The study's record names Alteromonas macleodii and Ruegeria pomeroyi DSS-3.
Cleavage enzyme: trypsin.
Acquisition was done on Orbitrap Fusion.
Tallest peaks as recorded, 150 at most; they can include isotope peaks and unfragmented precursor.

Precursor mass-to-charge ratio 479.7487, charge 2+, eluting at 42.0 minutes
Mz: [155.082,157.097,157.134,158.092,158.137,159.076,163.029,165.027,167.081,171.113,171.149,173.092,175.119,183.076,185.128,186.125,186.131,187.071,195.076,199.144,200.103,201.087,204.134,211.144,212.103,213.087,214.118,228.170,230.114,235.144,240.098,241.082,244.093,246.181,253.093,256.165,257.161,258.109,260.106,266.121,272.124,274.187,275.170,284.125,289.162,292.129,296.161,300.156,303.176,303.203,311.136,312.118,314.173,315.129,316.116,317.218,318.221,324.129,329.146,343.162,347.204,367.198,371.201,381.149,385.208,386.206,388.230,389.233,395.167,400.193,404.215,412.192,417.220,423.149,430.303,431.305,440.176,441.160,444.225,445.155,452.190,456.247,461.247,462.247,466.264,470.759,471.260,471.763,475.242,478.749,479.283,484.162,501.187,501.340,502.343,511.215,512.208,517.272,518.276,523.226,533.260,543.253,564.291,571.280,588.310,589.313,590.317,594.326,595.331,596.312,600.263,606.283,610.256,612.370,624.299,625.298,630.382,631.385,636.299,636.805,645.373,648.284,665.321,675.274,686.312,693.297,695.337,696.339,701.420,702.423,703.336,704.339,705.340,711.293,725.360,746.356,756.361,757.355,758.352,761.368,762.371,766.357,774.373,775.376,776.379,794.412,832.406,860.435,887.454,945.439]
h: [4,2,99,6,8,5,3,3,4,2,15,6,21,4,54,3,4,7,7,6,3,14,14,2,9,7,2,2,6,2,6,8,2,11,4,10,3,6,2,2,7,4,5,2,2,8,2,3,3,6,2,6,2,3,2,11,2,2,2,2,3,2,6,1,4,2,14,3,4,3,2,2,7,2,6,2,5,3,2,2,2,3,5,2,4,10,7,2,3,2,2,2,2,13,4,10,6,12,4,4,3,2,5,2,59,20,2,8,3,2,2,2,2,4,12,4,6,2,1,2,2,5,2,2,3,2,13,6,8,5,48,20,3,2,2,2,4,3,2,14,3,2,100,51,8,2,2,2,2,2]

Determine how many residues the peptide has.
It has 9 residues.

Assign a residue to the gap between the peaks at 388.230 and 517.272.
The spacing comes out at 129.042. That corresponds to glutamate (E), residue mass 129.043.

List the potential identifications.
{"ALADAENVR": "90%"}

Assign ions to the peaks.
157.134: a2; 158.092: y1-NH3; 158.137: a2 13C; 159.076: internal AD-CO; 173.092: internal AE-CO; 175.119: y1; 183.076: internal AE-H2O; 185.128: b2; 186.125: internal NV-CO; 186.131: b2 13C; 187.071: internal AD; 201.087: internal AE; 214.118: internal NV; 228.170: a3; 244.093: internal EN; 256.165: b3; 257.161: y2-NH3; 274.187: y2; 300.156: internal LAD; 315.129: internal AEN; 316.116: internal DAE; 343.162: internal ENV; 371.201: y3-NH3; 388.230: y3; 389.233: y3 13C; 517.272: y4; 518.276: y4 13C; 588.310: y5; 589.313: y5 13C; 590.317: y5 13C2; 686.312: y6-NH3; 703.336: y6; 704.339: y6 13C; 705.340: y6 13C2; 756.361: y7-H2O; 774.373: y7; 775.376: y7 13C; 776.379: y7 13C2; 887.454: y8
Likely interfering peptide: AADHQSTMGAYVGK, charge 3, m/z 479.23; its peaks: 204.134: y2; 258.109: b3; 303.203: y3; 395.167: b4; 466.264: y4; 523.226: b5; 594.326: y6; 610.256: b6; 725.360: y7